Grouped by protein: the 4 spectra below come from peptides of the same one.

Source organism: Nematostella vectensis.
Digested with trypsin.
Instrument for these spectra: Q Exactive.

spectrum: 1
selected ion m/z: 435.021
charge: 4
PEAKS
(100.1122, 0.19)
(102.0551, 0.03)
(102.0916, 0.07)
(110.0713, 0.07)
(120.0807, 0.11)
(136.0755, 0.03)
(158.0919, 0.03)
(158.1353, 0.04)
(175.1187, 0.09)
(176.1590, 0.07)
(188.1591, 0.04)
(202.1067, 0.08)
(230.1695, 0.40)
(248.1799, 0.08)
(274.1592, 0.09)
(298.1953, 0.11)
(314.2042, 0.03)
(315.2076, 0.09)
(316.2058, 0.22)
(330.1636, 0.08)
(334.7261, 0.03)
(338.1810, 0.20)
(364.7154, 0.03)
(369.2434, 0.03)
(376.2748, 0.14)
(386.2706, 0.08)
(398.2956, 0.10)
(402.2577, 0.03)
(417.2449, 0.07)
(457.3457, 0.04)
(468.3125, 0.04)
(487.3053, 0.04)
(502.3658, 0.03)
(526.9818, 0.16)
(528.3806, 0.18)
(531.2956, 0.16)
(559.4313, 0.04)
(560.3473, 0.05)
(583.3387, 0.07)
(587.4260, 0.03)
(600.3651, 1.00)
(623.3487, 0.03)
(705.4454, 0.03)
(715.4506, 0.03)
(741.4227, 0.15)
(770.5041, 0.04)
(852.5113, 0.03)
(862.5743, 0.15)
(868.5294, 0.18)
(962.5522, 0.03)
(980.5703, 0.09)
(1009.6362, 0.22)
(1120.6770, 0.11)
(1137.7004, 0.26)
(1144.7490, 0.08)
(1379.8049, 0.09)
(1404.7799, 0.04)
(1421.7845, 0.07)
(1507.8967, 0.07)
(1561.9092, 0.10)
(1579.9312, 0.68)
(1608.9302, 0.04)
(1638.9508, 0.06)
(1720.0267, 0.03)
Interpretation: [TMT6plex]-RVDQFK[TMT6plex]EK[TMT6plex]
Posterior probability: 99%
Interpreted peaks: 376.2748 -> y1, 862.5743 -> y3, 1009.6362 -> y4, 1137.7004 -> y5, 386.2706 -> b1, 600.3651 -> b3, 364.7154 -> b4^2, 487.3053 -> y2-H2O, 1120.6770 -> y5-NH3, 560.3473 -> y5-H2O^2, 468.3125 -> b2-NH3, 583.3387 -> b3-NH3, 457.3457 -> a2, 102.0551 -> immonium E, 120.0807 -> immonium F, 230.1695 -> whole tag

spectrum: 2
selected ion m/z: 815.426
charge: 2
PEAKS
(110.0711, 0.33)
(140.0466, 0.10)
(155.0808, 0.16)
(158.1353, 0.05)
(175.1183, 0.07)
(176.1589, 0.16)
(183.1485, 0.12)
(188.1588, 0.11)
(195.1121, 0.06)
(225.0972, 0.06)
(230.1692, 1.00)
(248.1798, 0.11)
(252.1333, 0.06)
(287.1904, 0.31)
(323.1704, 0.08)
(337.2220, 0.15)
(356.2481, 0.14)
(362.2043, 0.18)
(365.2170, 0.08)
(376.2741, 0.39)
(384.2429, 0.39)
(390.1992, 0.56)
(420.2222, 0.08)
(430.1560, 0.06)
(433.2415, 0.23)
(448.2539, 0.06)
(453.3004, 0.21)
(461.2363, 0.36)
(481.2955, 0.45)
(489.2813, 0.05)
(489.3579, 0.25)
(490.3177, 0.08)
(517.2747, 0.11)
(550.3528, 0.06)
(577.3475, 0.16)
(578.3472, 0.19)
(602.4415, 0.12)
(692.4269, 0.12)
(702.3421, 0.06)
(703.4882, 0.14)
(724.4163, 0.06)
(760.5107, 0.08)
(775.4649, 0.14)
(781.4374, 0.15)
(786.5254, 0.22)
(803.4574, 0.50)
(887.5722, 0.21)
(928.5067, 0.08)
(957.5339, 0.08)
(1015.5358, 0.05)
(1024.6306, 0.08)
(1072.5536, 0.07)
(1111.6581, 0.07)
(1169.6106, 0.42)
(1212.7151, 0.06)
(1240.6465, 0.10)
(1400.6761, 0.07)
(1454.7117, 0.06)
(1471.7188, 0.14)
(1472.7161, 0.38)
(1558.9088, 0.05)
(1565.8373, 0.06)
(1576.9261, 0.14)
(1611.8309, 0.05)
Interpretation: [TMT6plex]-C[Carbamidomethyl]APGSFGFSNK[TMT6plex]
Posterior probability: 99%
Interpreted peaks: 376.2741 -> y1, 490.3177 -> y2, 577.3475 -> y3, 724.4163 -> y4, 781.4374 -> y5, 928.5067 -> y6, 1015.5358 -> y7, 1072.5536 -> y8, 1169.6106 -> y9, 1240.6465 -> y10, 390.1992 -> b1, 461.2363 -> b2, 702.3421 -> b5, 362.2043 -> a1, 433.2415 -> a2, 230.1692 -> whole tag

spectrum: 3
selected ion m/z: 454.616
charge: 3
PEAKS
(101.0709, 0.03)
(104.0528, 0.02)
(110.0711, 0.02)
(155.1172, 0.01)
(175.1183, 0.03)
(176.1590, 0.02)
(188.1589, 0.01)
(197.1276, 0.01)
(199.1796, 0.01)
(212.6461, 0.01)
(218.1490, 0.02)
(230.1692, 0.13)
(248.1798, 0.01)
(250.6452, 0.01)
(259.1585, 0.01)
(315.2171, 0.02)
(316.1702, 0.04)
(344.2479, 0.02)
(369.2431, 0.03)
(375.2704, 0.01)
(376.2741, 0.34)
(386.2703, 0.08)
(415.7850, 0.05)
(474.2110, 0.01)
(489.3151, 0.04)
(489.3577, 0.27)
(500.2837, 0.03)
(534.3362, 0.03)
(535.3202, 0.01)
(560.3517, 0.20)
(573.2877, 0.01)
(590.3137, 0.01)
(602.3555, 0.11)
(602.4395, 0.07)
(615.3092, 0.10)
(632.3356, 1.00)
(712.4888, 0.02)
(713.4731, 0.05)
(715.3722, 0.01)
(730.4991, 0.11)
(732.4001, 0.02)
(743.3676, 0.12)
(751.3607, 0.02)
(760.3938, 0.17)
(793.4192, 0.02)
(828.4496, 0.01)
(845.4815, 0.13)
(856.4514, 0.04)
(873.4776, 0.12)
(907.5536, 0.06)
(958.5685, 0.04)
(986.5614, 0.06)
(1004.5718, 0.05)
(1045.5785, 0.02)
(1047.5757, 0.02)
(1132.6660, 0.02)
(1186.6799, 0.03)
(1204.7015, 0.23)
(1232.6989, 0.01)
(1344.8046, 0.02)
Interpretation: [TMT6plex]-RMDQLIK[TMT6plex]
Posterior probability: 99%
Interpreted peaks: 376.2741 -> y1, 489.3577 -> y2, 602.4395 -> y3, 730.4991 -> y4, 386.2703 -> b1, 259.1585 -> b2^2, 632.3356 -> b3, 760.3938 -> b4, 873.4776 -> b5, 986.5614 -> b6, 712.4888 -> y4-H2O, 713.4731 -> y4-NH3, 500.2837 -> b2-NH3, 250.6452 -> b2-NH3^2, 615.3092 -> b3-NH3, 743.3676 -> b4-NH3, 856.4514 -> b5-NH3, 489.3151 -> a2, 732.4001 -> a4, 845.4815 -> a5, 958.5685 -> a6, 101.0709 -> immonium Q, 104.0528 -> immonium M, 230.1692 -> whole tag

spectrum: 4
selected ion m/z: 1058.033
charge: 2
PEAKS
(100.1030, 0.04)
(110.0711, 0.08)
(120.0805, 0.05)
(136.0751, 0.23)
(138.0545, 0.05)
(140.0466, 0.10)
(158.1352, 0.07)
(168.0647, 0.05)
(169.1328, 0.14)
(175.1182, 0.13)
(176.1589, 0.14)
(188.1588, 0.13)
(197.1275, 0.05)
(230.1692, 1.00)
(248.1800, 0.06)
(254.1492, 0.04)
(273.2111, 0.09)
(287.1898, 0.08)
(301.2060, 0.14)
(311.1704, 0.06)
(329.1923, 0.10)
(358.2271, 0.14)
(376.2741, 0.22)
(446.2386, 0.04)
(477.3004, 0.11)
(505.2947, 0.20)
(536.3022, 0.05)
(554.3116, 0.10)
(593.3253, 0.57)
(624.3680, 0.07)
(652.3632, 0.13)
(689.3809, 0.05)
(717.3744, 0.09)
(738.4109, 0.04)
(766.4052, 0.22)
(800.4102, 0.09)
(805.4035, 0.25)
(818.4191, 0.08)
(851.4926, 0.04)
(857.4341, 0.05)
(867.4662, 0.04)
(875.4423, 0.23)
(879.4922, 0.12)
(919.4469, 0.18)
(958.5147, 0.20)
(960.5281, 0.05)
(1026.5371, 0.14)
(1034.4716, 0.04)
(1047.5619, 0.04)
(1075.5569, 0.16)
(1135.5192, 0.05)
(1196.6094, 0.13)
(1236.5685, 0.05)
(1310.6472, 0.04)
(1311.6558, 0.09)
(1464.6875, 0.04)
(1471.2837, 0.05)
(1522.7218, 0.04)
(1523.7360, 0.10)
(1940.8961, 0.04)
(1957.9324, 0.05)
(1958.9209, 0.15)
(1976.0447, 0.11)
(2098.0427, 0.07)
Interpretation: [TMT6plex]-AGFFNLTTDNPDGC[Carbamidomethyl]K[TMT6plex]
Posterior probability: 99%
Interpreted peaks: 376.2741 -> y1, 536.3022 -> y2, 593.3253 -> y3, 805.4035 -> y5, 919.4469 -> y6, 1034.4716 -> y7, 1135.5192 -> y8, 1236.5685 -> y9, 301.2060 -> b1, 358.2271 -> b2, 505.2947 -> b3, 652.3632 -> b4, 766.4052 -> b5, 879.4922 -> b6, 1196.6094 -> b9, 1310.6472 -> b10, 1522.7218 -> b12, 273.2111 -> a1, 477.3004 -> a3, 624.3680 -> a4, 738.4109 -> a5, 851.4926 -> a6, 120.0805 -> immonium F, 230.1692 -> whole tag

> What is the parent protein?
Laminin subunit beta-1 (NEMVEDRAFT_v1g187372, A7S9X8).